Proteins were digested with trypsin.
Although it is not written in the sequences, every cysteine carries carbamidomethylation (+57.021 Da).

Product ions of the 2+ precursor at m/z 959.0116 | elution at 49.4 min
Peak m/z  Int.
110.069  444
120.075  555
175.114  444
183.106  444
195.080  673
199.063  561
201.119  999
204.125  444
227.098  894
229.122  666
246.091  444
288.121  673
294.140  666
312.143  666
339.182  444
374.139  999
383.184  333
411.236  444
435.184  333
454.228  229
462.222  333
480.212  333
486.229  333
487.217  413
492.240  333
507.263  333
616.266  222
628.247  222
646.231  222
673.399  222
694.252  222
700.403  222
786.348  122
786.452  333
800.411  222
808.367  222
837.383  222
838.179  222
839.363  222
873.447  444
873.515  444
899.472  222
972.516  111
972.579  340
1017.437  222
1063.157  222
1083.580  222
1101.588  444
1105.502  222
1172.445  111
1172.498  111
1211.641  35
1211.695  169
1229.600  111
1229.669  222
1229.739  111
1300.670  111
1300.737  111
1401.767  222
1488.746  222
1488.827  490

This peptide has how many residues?
Residues: 18.

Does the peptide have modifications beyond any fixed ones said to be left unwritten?
No reportable modification.

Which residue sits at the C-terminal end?
Arginine, i.e. R.

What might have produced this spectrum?
EVTVSTAQEVSEAIQVAR
Confidence: very high
Could also be: none in contention

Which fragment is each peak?
y(1) (175.11), a(2) (201.12), b(2) (229.12), internal-SEA (288.12), b(3)-H2O (312.14), b(4)-H2O (411.24), y(7) (786.45), y(8) (873.45), y(9) (972.52), y(10)-H2O (1083.58), y(10) (1101.59), y(11)-H2O (1211.64), y(11) (1229.67), y(12) (1300.67), y(13) (1401.77), y(14) (1488.75)